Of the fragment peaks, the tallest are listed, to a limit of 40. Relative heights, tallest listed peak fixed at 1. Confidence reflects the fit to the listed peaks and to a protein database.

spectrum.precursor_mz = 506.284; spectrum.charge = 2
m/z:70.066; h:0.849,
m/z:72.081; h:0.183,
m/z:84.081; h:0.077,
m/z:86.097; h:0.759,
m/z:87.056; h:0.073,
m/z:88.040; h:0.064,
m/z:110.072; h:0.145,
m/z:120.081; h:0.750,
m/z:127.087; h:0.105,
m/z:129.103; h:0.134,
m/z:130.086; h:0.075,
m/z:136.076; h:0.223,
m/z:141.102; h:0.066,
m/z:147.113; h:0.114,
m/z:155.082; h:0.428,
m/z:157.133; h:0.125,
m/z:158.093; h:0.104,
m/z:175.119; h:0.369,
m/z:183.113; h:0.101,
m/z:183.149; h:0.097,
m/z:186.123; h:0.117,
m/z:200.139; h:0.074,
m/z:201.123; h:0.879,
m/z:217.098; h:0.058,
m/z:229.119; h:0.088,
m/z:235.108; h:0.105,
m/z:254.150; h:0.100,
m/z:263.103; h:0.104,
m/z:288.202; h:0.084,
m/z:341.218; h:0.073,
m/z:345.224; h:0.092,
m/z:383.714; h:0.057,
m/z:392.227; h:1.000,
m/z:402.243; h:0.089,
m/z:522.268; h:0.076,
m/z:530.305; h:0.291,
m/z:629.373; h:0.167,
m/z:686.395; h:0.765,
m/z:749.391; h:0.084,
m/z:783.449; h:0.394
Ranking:
#1 DLPGVQNLR - 99%
Modifications: none
Theoretical neutral mass: 1010.5509 Da
Matched intensity: 72%
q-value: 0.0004
Protein match: Spectrin alpha chain (spc-1, Q21408)
Protein positions: 1757-1765
Protein's organism: Caenorhabditis elegans
Observed mass: 1010.553 Da
Annotation: 392.227 y7++ | 201.123 a2 | 70.066 P immonium | 686.395 y6 | 86.097 L/I immonium | 155.082 PG internal | 783.449 y7 | 175.119 y1 | 530.305 y4 | 72.081 V immonium | 629.373 y5 | 127.087 PG-CO internal | 158.093 y1-NH3 | 254.150 PGV internal | 402.243 y3 | 229.119 b2 | 288.202 y2 | 87.056 N immonium | 88.040 a1 | 383.714 y7-NH3++

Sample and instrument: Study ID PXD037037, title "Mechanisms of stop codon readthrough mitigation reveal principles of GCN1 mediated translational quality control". The study's record names Caenorhabditis elegans and Homo sapiens. The peptides come from proteins digested with trypsin. Measured on Q Exactive HF (HCD).